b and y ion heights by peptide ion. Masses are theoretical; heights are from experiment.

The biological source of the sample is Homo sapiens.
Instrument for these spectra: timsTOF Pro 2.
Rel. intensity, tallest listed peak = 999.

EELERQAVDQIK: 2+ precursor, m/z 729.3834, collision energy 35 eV
503.282;999 y4+
657.320;752 b5+
785.379;663 b6+
856.416;256 b7+
955.484;707 b8+
1070.511;521 b9+
1198.570;310 b10+
1311.654;681 b11+

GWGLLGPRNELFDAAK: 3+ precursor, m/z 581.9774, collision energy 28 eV
244.108;88 b2+
301.130;207 b3+
414.214;130 b4+
527.298;56 b5+
551.282;93 y5+
580.807;142 y10++
584.319;239 b6+
609.317;168 y11++
664.366;109 y6+
665.859;578 y12++
681.372;125 b7+
722.401;123 y13++
728.373;107 b13++
750.912;999 y14++
793.409;108 y7+
907.452;52 y8+
1080.558;96 b10+
1160.606;55 y10+
1330.711;93 y12+

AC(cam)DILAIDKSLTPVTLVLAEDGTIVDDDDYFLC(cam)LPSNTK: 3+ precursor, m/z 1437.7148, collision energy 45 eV
546.288;897 y5+
644.307;671 b6+
659.372;467 y6+
819.403;467 y7+
856.469;576 b16++
872.418;248 b8+
932.487;357 y8+
998.063;809 b19++
1062.585;569 b20++
1079.555;671 y9+
1148.609;999 b22++
1199.133;693 b23++
1255.675;496 b24++
1362.722;693 b26++
1472.673;372 y12+

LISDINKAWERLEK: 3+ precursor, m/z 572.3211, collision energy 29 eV
227.175;167 b2+
276.155;130 y2+
314.207;36 b3+
389.239;105 y3+
429.234;120 b4+
466.253;120 y7++
545.341;137 y4+
643.864;113 y10++
674.383;127 y5+
701.378;126 y11++
744.894;999 y12++
784.456;108 b7+
784.925;100 b13++
801.436;356 y13++
860.462;43 y6+
931.500;109 y7+
1059.595;44 y8+

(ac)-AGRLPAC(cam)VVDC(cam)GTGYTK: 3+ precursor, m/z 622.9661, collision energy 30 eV
304.679;458 b6++
327.178;392 b3+
384.695;439 b7++
393.676;509 y7++
411.224;310 y3+
434.229;427 b8++
440.262;756 b4+
451.190;717 y8++
468.245;400 y4+
483.763;423 b9++
500.724;999 y9++
537.314;317 b5+
569.293;255 y5+
608.352;913 b6+
626.314;823 y6+
768.382;889 b7+
786.345;544 y7+
810.369;35 b15++
867.451;474 b8+
877.422;709 y16++
901.372;878 y8+
966.519;709 b9+
1000.440;733 y9+
1081.546;153 b10+
1099.509;278 y10+

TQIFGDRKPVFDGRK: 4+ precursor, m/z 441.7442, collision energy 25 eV
360.235;384 y3+
409.730;444 y7++
475.262;276 y4+
547.287;418 b5+
609.341;302 y10++
622.331;581 y5+
637.852;999 y11++
702.867;488 b12++
711.386;399 y12++
721.399;250 y6+
818.452;171 y7+

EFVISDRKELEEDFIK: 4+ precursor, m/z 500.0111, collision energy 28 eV
376.187;284 b3+
407.265;195 y3+
489.271;248 b4+
522.292;491 y4+
651.335;405 y5+
653.854;290 y10++
673.851;313 b11++
711.367;381 y11++
754.883;999 y12++
780.377;325 y6+
811.425;310 y13++
860.959;364 y14++
893.461;201 y7+
1022.504;103 y8+